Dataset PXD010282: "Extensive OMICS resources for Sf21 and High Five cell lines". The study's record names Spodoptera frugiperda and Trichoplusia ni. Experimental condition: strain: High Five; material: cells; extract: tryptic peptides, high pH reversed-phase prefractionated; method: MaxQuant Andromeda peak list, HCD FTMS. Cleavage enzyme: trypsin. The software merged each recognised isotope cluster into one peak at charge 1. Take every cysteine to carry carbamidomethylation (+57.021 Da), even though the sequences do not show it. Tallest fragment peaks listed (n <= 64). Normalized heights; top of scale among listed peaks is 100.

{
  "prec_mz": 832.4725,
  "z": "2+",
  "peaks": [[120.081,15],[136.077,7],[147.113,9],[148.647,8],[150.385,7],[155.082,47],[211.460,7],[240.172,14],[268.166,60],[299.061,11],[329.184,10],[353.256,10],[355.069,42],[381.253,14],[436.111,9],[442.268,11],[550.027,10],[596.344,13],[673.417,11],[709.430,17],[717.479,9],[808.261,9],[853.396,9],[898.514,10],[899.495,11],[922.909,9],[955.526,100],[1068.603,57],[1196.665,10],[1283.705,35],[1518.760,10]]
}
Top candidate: PGILSQLGPEGLNQLK (99%)
Mods: none | Theoretical neutral mass: 1662.9305 Da | Error: -0.0 ppm | Explained intensity: 70% | Precursor neutral mass: 1662.930 Da | Specificity: one end was not made by the enzyme
Peak identities: 147.113 = y1; 898.514 = y8; 955.526 = y9; 1068.603 = y10; 1196.665 = y11; 1283.705 = y12; 155.082 = b2; 268.166 = b3; 381.253 = b4; 596.344 = b6; 709.430 = b7; 240.172 = a3; 353.256 = a4; 329.184 = int. LSQ; 442.268 = int. ILSQ